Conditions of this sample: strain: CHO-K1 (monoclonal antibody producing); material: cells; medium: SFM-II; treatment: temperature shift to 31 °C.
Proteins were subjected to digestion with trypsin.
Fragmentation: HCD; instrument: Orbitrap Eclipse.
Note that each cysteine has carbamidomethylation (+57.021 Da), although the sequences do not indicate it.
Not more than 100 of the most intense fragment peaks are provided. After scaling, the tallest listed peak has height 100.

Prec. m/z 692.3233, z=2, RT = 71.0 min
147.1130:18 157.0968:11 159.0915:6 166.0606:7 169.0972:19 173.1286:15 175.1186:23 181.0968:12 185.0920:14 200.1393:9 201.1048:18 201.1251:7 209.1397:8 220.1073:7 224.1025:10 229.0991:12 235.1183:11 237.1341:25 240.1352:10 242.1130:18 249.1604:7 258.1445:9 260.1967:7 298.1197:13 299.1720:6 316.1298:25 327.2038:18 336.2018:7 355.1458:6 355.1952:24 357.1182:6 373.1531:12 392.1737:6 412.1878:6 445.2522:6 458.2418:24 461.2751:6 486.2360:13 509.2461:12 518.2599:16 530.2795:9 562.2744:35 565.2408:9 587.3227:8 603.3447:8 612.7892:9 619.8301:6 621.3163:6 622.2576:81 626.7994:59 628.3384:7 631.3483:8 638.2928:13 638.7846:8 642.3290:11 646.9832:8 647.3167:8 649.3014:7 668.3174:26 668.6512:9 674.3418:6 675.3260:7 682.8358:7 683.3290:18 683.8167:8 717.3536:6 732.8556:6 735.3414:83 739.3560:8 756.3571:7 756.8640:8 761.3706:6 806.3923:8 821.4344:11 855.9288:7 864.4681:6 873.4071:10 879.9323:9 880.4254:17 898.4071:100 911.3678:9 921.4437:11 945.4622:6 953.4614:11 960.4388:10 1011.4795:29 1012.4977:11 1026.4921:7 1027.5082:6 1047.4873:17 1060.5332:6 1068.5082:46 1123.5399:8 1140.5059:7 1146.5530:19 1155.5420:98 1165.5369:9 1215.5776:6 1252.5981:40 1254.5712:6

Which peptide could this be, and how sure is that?
MPSGLYLGTCER
Certainty: 0.99

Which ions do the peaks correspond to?
175.1186: y1
565.2408: y4
622.2576: y5
735.3414: y6
898.4071: y7
1011.4795: y8
1068.5082: y9
1155.5420: y10
1252.5981: y11
626.7994: y11++
229.0991: b2
316.1298: b3
373.1531: b4
486.2360: b5
649.3014: b6
298.1197: b3-H2O
355.1458: b4-H2O
201.1048: a2
458.2418: a5
683.8167: p-NH3++
157.0968: int PS-CO
185.0920: int PS
224.1025: int PSG-H2O
240.1352: int SGL-H2O
242.1130: int PSG
258.1445: int SGL
355.1952: int PSGL
518.2599: int PSGLY

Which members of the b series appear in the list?
b2, b3, b4, b5 and b6.

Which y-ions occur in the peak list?
y1, y4, y5, y6, y7, y8, y9, y10 and y11.